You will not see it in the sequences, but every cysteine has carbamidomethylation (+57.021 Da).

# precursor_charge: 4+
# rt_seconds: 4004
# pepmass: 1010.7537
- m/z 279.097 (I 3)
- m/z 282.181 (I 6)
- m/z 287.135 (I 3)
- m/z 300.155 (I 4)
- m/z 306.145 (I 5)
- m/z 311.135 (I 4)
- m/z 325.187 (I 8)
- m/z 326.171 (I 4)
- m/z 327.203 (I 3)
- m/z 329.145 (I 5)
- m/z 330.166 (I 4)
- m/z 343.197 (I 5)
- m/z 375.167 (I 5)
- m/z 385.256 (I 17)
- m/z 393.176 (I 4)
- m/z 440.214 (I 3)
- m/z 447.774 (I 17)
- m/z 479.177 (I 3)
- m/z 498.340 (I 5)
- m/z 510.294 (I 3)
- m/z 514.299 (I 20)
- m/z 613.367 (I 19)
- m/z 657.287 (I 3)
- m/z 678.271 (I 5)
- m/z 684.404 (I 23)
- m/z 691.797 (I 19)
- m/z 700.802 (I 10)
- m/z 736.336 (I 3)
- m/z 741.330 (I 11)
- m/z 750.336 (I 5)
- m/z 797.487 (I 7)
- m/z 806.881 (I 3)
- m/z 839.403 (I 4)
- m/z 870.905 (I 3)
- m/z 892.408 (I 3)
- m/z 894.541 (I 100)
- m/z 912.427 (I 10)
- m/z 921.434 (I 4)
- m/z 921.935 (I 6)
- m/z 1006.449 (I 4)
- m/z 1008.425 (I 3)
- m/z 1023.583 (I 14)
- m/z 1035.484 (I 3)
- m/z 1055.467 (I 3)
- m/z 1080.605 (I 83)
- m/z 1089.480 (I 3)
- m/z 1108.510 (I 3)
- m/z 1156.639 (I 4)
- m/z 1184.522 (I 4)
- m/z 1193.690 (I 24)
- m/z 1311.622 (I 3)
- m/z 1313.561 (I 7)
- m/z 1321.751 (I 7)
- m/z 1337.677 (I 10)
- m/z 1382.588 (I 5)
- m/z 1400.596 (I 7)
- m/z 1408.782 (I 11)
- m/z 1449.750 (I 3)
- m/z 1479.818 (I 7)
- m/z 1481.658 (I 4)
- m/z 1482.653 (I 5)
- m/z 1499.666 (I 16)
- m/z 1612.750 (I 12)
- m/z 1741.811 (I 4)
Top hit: TGFSFGNKTDEESVLQTIDYAEQASQLGEPLAVELPR
Match confidence: 99%
Chemical formula: C177H275N45O63
Monoisotopic mass: 4038.9698 Da
Explained intensity: 90%
Backbone bonds with an ion: 23 of 36
Protein: TldD/PmbA family (COPRO5265_1275, B5Y9Y1)
Protein positions: 64-100
Protein's organism: Coprothermobacter proteolyticus
Neutral mass: 4038.986 Da
Residues the ladder does not order: T1-F3, F5-K8, T9-E11, I18-D19, Y20-Q23, L35-R37
Ions assigned:
y(8)+	894.541
y(10)+	1080.605
y(11)+	1193.690
y(6)+	684.404
y(4)+	514.299
b(13)-H2O++	691.797
y(5)+	613.367
y(3)+	385.256
y(8)++	447.774
b(14)+	1499.666
y(9)+	1023.583
b(15)+	1612.750
b(14)-H2O++	741.330
y(13)+	1408.782
b(17)-H2O++	912.427
b(13)++	700.802
internal LQT-H2O	325.187
y(7)+	797.487
y(12)+	1321.751
b(13)+	1400.596
y(14)+	1479.818
b(12)+	1313.561
internal PLA	282.181
b(17)++ isotope	921.935
b(13)-H2O+	1382.588
internal LQT	343.197
internal AEQ	329.145
b(14)++	750.336
b(14)-H2O+ isotope	1482.653
b(4)-H2O+	375.167
b(3)+	306.145
b(17)++	921.434
b(14)-H2O+	1481.658
b(4)+	393.176
b(11)+	1184.522
internal LGE	300.155
b(8)+	839.403
internal AEQ-H2O	311.135
internal TID	330.166
b(15)++	806.881
internal DY	279.097
b(20)-NH3++	1108.510
b(19)++	1035.484
b(12)++	657.287
b(16)++	870.905
internal QAS	287.135
internal DYAE	479.177
internal PLAVE	510.294

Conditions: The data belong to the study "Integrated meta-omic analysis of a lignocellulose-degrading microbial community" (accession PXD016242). Recorded for this sample: organism: SEM1b microbial consortium (Ruminiclostridium thermocellum, Coprothermobacter proteolyticus, Methanothermobacter thermautotrophicus and others); material: cells from culture; medium: spruce cellulose medium; time: 23 h. Protease for the digest: trypsin. The instrument in this experiment was Q Exactive; ions were fragmented by HCD.